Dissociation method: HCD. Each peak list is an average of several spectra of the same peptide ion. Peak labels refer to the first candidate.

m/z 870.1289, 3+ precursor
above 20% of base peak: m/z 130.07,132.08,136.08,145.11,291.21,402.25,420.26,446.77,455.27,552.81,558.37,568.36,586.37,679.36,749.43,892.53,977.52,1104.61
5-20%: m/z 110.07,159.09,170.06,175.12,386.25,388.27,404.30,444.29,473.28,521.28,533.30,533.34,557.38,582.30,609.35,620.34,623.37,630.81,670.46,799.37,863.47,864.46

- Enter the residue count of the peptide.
  It contains 20 residues.

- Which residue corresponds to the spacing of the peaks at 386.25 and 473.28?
  The gap amounts to 87.03; the matching residue is serine (S) at residue mass 87.03.

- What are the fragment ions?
  175.12 [y1], 533.30 [y5], 620.34 [y6], 892.53 [y7], 446.77 [y7^2], 1104.61 [y9], 552.81 [y9^2], 609.35 [y10^2], 386.25 [b2], 473.28 [b3], 586.37 [b4], 749.43 [b5], 863.47 [b6], 977.52 [b7], 455.27 [b3-18], 568.36 [b4-18], 558.37 [a4], 136.08 [Y immonium], 159.09 [W immonium], 145.11 [intact tag]

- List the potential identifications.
  [iTRAQ4plex]-LQSLYNNWNNIPDK[iTRAQ4plex]SSISAR
Confidence in the match: 0.99

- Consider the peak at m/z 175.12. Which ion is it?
  You are looking at y1 at m/z 175.12, which corresponds to the last residue (R), charge 1+.

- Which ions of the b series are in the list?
  b2, b3, b4, b5, b6 and b7.

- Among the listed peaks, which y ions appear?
  y1, y5, y6, y7, y9 and y10.